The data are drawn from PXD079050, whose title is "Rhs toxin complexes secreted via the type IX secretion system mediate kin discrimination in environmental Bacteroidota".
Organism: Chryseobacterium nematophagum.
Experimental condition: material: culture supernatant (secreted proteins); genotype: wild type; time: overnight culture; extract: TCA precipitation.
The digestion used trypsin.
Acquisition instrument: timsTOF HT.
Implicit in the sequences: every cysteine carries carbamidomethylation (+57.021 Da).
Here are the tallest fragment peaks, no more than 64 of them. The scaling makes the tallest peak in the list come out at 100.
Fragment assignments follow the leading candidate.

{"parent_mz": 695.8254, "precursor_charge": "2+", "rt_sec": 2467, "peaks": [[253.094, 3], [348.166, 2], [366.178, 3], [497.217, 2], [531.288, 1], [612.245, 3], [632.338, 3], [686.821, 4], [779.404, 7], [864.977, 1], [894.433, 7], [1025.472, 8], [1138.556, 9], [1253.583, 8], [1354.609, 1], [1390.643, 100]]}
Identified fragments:
531.288: y4
632.338: y5 +T
779.404: y6 +F
894.433: y7 +D
1025.472: y8 +M
1138.556: y9 +L
1253.583: y10 +D
253.094: b2 +HD
366.178: b3 +L
497.217: b4 +M
612.245: b5 +D
348.166: b3-H2O
686.821: prec-H2O 2+
1390.643: prec
Hits:
1) HDLMDFTIENR 99%
Precursor error: +1.1 ppm
Share of listed intensity explained: 99%
Cleavages seen: 7 of 10
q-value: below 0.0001
Protein match: T9SS C-terminal target domain-containing protein (D1632_13320, A0A3M7L755)
Protein's organism: Chryseobacterium nematophagum
Precursor neutral mass: 1389.636 Da
Order not fixed by the main ion series: I8-R11